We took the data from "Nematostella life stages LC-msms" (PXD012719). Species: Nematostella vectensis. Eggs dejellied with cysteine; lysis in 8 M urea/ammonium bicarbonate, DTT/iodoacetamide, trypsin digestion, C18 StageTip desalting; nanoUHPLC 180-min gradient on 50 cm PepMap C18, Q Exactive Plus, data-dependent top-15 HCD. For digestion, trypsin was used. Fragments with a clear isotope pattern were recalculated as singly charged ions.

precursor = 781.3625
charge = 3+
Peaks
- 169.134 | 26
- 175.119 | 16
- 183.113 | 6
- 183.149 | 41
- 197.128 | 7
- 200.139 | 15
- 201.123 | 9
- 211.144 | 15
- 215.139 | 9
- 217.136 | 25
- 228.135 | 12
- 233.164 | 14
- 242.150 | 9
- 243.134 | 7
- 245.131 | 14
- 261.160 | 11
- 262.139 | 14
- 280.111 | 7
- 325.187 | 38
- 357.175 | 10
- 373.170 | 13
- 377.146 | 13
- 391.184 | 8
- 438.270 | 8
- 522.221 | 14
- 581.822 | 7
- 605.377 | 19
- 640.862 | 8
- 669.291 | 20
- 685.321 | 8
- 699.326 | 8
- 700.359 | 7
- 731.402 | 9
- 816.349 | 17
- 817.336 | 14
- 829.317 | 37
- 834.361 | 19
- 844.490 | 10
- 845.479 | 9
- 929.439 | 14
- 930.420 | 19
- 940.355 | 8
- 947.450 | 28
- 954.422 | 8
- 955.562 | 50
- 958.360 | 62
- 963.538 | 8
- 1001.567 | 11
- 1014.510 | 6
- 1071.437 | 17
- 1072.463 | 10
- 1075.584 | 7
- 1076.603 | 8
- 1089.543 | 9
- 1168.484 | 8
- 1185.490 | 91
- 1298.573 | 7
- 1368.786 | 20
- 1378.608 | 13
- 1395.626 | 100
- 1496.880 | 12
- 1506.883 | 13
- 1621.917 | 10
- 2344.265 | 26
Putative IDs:
#1 LMSANTSEIPINIEC[+57.0215]FMEDK [near certain]
Modified residues: carbamidomethylation on C15; Formula: C99H160N24O35S3; Precursor mass error: +0.7 ppm; Intensity explained: 63%; Bonds covered: 12 of 19; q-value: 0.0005; Observed mass: 2341.066 Da
Fragment ions: {"y11": 1395.626, "y9": 1185.490, "y7": 958.360, "internal IP-CO": 183.149, "internal PIN": 325.187, "y6": 829.317, "b9": 947.450, "a2": 217.136, "y5": 669.291, "b8": 834.361, "b9-NH3": 930.420, "y8": 1071.437, "b8-H2O": 816.349, "internal IP": 211.144, "internal IN-CO": 200.139, "y4": 522.221, "y2": 262.139, "b2": 245.131, "b8-NH3": 817.336, "b9-H2O": 929.439, "y11-NH3": 1378.608, "y3-H2O": 373.170, "internal IN": 228.135, "internal NIE": 357.175, "internal EI-CO": 215.139, "y3": 391.184, "y7-H2O": 940.355, "internal IPIN": 438.270, "y10": 1298.573, "internal EI": 243.134}